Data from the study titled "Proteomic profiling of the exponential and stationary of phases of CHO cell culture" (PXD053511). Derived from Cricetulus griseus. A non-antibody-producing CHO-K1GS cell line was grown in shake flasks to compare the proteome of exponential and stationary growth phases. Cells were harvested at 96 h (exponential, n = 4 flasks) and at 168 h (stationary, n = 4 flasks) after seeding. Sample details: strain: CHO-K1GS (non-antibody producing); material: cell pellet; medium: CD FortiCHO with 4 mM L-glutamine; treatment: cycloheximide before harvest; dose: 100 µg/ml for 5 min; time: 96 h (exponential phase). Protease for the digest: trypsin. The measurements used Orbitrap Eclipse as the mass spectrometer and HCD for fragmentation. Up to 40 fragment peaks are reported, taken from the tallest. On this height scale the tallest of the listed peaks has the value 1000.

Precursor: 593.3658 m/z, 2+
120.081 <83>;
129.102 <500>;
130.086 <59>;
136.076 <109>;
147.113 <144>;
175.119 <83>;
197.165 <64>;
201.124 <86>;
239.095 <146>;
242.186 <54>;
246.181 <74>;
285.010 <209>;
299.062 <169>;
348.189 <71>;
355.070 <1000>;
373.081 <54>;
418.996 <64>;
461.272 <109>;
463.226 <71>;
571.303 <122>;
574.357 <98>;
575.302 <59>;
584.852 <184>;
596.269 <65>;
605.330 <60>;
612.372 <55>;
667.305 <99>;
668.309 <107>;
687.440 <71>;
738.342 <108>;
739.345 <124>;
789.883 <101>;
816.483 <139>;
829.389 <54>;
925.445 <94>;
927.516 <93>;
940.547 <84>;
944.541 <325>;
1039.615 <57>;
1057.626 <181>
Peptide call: KIQEILSQVK [99%]
Modifications: none
Elemental formula: C53H96N14O16
Precursor error: +3.5 ppm
Cleavages seen: 8 of 9
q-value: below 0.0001
Neutral mass: 1184.717 Da
Order taken from the database: S7-Q8
Assignments:
120.081 <83> none;
129.102 <500> y1-H2O;
130.086 <59> y1-NH3;
136.076 <109> none;
147.113 <144> y1;
175.119 <83> none;
197.165 <64> none;
201.124 <86> none;
239.095 <146> none;
242.186 <54> b2;
246.181 <74> y2;
285.010 <209> none;
299.062 <169> none;
348.189 <71> none;
355.070 <1000> none;
373.081 <54> none;
418.996 <64> none;
461.272 <109> y4;
463.226 <71> none;
571.303 <122> none;
574.357 <98> y5;
575.302 <59> none;
584.852 <184> precursor-NH3++;
596.269 <65> none;
605.330 <60> none;
612.372 <55> b5;
667.305 <99> none;
668.309 <107> none;
687.440 <71> y6;
738.342 <108> none;
739.345 <124> none;
789.883 <101> none;
816.483 <139> y7;
829.389 <54> none;
925.445 <94> none;
927.516 <93> y8-NH3;
940.547 <84> b8;
944.541 <325> y8;
1039.615 <57> b9;
1057.626 <181> y9